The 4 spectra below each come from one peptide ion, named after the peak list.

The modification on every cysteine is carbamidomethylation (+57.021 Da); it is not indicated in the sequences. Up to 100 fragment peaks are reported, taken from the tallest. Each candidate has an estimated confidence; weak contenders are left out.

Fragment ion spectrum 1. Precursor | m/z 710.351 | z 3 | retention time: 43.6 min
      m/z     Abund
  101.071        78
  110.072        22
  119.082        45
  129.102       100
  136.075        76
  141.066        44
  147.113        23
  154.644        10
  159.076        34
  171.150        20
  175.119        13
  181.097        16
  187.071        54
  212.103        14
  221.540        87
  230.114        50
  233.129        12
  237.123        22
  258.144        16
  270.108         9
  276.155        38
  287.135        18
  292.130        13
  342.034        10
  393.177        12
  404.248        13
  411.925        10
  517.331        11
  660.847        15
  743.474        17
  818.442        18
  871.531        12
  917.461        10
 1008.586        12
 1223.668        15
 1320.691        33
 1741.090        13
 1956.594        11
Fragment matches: y1 at 147.113, y2 at 276.155, y3 at 404.248, y4 at 517.331, y6 at 818.442, y10 at 1320.691, y10(2+) at 660.847, b2 at 187.071, y1-18 at 129.102, y2-18 at 258.144, b3-18 at 270.108, a2 at 159.076, int(QTY) at 393.177, Imm-Q at 101.071, Imm-Y at 136.075
Suggested sequence: ADTQTYQPYNKDWIKEK as its M+1 isotope
Confidence in the match: probable
Modified residues: none
Formula: C96H142N24O31
Taxon: Homo sapiens
Neutral mass: 2128.031 Da (M+1 peak)

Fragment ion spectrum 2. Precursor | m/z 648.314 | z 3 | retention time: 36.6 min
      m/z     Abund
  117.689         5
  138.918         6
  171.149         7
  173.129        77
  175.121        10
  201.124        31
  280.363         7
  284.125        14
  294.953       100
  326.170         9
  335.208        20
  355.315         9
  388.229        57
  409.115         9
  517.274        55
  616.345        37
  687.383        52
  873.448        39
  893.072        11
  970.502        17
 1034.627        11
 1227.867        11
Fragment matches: y1 at 175.121, y4 at 388.229, y5 at 517.274, y6 at 616.345, y7 at 687.383, y9 at 873.448, y10 at 970.502, b2 at 201.124, a2 at 173.129, int(PGE) at 284.125
Suggested sequence: SLSVQHM[+15.9949]SSPGEAVEGGVR
Confidence in the match: probable
Modified residues: oxidation on M7
Formula: C79H131N25O30S
Taxon: Homo sapiens
Neutral mass: 1941.920 Da

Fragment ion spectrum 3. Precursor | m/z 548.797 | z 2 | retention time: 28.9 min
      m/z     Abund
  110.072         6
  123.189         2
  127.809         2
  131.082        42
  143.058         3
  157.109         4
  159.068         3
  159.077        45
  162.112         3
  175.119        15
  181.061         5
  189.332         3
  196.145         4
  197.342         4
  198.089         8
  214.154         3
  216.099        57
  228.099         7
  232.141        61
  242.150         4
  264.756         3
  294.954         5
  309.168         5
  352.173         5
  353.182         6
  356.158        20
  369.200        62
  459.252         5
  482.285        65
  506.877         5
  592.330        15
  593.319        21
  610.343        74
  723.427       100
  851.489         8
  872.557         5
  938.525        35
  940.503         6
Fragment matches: y1 at 175.119, y2 at 232.141, y3 at 369.200, y4 at 482.285, y5 at 610.343, y6 at 723.427, y7 at 851.489, y8 at 938.525, b2 at 159.077, y1-18 at 157.109, y3-17 at 352.173, y5-17 at 593.319, b3-18 at 228.099, b4-18 at 356.158, a2 at 131.082, int(SQ-18) at 198.089, int(QL-28) at 214.154, int(SQ) at 216.099, int(QL) at 242.150, Imm-H at 110.072
Suggested sequence: SASQLQIHGR
Confidence in the match: secure
Modified residues: none
Formula: C45H77N17O15
Taxon: Homo sapiens
Neutral mass: 1095.579 Da

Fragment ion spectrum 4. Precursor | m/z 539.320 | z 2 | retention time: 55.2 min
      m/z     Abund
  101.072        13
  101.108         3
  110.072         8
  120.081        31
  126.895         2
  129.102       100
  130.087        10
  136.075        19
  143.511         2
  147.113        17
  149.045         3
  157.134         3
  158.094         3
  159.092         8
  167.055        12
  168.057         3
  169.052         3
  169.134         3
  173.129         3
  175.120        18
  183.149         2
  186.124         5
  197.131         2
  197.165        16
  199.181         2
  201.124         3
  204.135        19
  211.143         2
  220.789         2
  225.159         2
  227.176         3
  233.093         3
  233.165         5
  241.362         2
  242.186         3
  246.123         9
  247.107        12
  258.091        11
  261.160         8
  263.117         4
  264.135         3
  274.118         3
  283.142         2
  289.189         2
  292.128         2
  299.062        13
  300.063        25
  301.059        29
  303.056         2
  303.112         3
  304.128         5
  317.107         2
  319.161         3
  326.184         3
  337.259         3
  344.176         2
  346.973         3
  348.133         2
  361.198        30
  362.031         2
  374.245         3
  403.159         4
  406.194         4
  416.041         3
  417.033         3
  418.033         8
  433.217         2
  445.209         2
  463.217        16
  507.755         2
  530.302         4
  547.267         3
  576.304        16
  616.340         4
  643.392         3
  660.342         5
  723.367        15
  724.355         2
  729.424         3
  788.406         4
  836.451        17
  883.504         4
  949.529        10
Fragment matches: y1 at 147.113, y2 at 204.135, y3 at 319.161, y4 at 406.194, y5 at 463.217, y6 at 576.304, y7 at 723.367, y8 at 836.451, y9 at 949.529, b2 at 242.186, y1-18 at 129.102, y1-17 at 130.087, y2-18 at 186.124, y5-18 at 445.209, b2-17 at 225.159, b3-18 at 337.259, a1 at 101.108, int(GSDG) at 317.107, int(LLF) at 374.245, Imm-F at 120.081
Suggested sequence: KLLFLGSDGK
Confidence in the match: secure
Modified residues: none
Formula: C50H84N12O14
Taxon: Homo sapiens
Neutral mass: 1076.625 Da

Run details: The analysed material came from Homo sapiens. Digested with trypsin. The experiment used HCD for fragmentation.